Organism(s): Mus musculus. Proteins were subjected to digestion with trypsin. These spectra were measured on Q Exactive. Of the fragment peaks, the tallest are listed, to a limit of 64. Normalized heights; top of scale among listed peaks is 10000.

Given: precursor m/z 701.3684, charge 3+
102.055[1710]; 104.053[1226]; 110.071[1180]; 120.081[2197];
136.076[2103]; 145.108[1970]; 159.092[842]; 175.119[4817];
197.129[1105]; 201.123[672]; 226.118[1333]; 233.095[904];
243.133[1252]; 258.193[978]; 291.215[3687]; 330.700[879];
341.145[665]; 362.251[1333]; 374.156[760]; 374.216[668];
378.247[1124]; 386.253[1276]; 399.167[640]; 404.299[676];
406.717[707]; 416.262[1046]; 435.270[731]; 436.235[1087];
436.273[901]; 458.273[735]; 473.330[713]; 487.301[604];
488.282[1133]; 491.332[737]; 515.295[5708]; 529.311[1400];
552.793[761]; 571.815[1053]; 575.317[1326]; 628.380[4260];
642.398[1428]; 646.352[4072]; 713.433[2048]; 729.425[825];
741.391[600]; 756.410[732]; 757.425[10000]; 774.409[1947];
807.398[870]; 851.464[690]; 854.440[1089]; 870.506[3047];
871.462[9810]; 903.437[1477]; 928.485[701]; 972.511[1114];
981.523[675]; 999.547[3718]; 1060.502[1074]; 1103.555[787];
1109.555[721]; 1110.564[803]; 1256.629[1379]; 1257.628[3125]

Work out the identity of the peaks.
102.055 E immonium | 104.053 M immonium | 145.108 tag ion | 175.119 y1 | 226.118 internal PQ | 233.095 internal MT | 243.133 internal EL | 258.193 b1 | 386.253 b3 | 436.235 y8(2+) | 487.301 a4 | 488.282 y4 | 515.295 b4 | 628.380 b5 | 646.352 y6 | 729.425 a6 | 757.425 b6 | 774.409 y7 | 854.440 y8-17 | 870.506 b7 | 871.462 y8 | 972.511 y9 | 999.547 b8 | 1103.555 y10

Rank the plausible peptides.
[+144.1021]-LAGELELEMTPQGTLAER - very high, 99%

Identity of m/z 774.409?
For m/z 774.409, the assignment is y7: the last 7 residues (QGTLAER), charge 1+.

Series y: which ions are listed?
y1, y4, y6, y7, y8, y9 and y10.

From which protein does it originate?
Succinyl-CoA:3-ketoacid coenzyme A transferase 2A, mitochondrial (Oxct2a, Q9JJN4), residues 127 to 144; the same sequence is also encoded elsewhere (other genes: 1).

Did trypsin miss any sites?
None.